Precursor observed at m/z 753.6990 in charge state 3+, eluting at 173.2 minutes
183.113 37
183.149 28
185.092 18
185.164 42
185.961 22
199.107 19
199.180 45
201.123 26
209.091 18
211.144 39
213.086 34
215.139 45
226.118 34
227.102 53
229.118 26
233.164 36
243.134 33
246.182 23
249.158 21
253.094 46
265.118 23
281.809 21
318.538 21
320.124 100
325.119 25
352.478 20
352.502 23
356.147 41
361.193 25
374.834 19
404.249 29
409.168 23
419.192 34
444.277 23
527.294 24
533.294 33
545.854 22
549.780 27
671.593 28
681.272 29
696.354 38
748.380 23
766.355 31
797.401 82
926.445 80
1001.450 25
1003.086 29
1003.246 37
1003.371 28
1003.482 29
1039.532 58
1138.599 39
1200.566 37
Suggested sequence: DGFVMGEGAGSLVIETYESAVK (prob. 0.90)
Mods: none | Chemical formula: C99H155N23O35S | Theoretical neutral mass: 2258.0777 Da | Error: -1.1 ppm | Intensity explained: 29% | Cleavages seen: 10 of 21 | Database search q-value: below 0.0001 | Protein: 3-oxoacyl-[acyl-carrier-protein] synthase 2 (fabF, Q8KAN8) | Taxon: Chlorobaculum tepidum | Neutral mass: 2258.075 Da | Residues whose order the peaks leave open: D1-F3, M5-L12, S19-A20, V21-K22
Fragment assignments:
183.113 37 none
183.149 28 none
185.092 18 none
185.164 42 none
185.961 22 none
199.107 19 none
199.180 45 none
201.123 26 none
209.091 18 none
211.144 39 none
213.086 34 none
215.139 45 none
226.118 34 none
227.102 53 none
229.118 26 none
233.164 36 none
243.134 33 none
246.182 23 y2
249.158 21 none
253.094 46 none
265.118 23 none
281.809 21 none
318.538 21 none
320.124 100 b3
325.119 25 none
352.478 20 none
352.502 23 none
356.147 41 none
361.193 25 none
374.834 19 none
404.249 29 y4
409.168 23 none
419.192 34 b4
444.277 23 none
527.294 24 none
533.294 33 y5
545.854 22 none
549.780 27 none
671.593 28 none
681.272 29 none
696.354 38 y6
748.380 23 none
766.355 31 none
797.401 82 y7
926.445 80 y8
1001.450 25 none
1003.086 29 none
1003.246 37 none
1003.371 28 none
1003.482 29 none
1039.532 58 y9
1138.599 39 y10
1200.566 37 none

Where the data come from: The biological source of the sample is Chlorobaculum tepidum TLS. Sample details: material: whole cell lysate; time: 40 hours post incubation. Proteolysis: trypsin. Peptide fragmentation: HCD.